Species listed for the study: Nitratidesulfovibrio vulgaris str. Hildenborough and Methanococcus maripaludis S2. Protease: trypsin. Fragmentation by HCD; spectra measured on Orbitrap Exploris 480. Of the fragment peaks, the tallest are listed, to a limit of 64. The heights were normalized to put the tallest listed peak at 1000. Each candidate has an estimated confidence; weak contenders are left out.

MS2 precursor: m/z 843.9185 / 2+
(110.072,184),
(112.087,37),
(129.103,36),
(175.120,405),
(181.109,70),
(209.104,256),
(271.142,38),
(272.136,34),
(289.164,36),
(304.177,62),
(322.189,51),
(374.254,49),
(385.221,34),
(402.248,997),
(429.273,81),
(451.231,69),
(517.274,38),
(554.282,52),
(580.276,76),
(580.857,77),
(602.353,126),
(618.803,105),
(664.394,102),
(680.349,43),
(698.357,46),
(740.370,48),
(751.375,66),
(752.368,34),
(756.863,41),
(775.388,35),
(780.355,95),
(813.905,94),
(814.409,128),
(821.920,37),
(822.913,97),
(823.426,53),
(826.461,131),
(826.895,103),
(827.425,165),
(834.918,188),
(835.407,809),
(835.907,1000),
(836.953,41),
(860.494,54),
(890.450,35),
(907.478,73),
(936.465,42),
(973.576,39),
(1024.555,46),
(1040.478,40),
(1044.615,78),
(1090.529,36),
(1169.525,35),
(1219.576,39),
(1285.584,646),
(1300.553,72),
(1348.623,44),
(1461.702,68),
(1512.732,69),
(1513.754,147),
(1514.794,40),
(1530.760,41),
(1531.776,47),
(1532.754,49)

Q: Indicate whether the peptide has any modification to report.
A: No, nothing to report.

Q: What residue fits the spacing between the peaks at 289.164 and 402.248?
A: Observed 113.084, residue mass 113.084, matched to leucine or isoleucine (L/I).

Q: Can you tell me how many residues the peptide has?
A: Number of residues: 14.

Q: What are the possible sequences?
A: HAIEEAERAYDLNR (confidence 99%)

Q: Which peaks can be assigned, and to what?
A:
| m/z | ion |
|---|---|
| 835.907 | prec-NH3 2+ isotope |
| 402.248 | y3 |
| 835.407 | prec-NH3 2+ |
| 1285.584 | b11 |
| 175.120 | y1 |
| 209.104 | b2 |
| 834.918 | prec-H2O 2+ |
| 110.072 | immonium H |
| 618.803 | y10 2+ |
| 780.355 | b7 |
| 580.276 | b5 |
| 907.478 | y7 |
| 181.109 | a2 |
| 451.231 | b4 |
| 1461.702 | y12-NH3 |
| 751.375 | y6 |
| 304.177 | b3-H2O |
| 554.282 | y9 2+ |
| 322.189 | b3 |
| 1532.754 | y13-NH3 |
| 1348.623 | y11-NH3 |
| 936.465 | b8 |
| 756.863 | b13 2+ |
| 1219.576 | y10-NH3 |
| 517.274 | y4 |
| 112.087 | immonium R-NH3 |
| 1090.529 | y9-NH3 |
| 289.164 | y2 |
| 775.388 | y13 2+ |
| 890.450 | y7-NH3 |
| 272.136 | y2-NH3 |
| 385.221 | y3-NH3 |

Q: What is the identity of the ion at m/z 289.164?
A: The ion y2 gives the peak at m/z 289.164; it corresponds to the last 2 residues (NR), charge 1+.

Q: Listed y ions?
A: y1, y2, y3, y4, y6, y7, y9, y10 and y13.

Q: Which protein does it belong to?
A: Chaperone protein ClpB (clpB, Q72AW6, Nitratidesulfovibrio vulgaris), residues 489 to 502.